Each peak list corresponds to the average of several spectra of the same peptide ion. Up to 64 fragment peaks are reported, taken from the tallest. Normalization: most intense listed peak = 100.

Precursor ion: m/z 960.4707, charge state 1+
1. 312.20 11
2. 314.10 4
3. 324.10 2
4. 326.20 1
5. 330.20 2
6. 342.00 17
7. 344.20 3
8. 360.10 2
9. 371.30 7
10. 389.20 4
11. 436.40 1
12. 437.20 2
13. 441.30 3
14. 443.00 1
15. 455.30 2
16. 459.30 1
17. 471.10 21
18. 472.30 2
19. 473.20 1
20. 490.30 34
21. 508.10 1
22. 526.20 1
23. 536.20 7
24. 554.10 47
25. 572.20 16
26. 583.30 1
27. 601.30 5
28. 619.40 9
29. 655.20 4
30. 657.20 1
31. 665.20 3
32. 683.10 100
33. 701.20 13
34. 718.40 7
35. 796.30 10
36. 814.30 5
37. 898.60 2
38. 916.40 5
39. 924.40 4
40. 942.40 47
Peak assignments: [(490.30, "y4"), (619.40, "y5"), (718.40, "y6"), (342.00, "b3"), (471.10, "b4"), (572.20, "b5"), (701.20, "b6"), (814.30, "b7"), (554.10, "b5-H2O"), (683.10, "b6-H2O"), (796.30, "b7-H2O"), (314.10, "a3"), (942.40, "prec-H2O"), (472.30, "b4 iso1")]
Potential peptides: {"Q[-17.0265]MVETELK": "99%"}
Modifications: cyclisation to pyroglutamate on Q1; Molecular formula: C41H69N9O15S; Bonds covered: 6 of 7; Source protein: 14-3-3 protein epsilon (Ywhae, P62260); Position in protein: 87-94; Residues whose order the peaks leave open: Q1-M2

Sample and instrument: Sample organism: Rattus norvegicus. How were the ions fragmented? By CID. Fragment masses are of low resolution, good to about 0.5 m/z.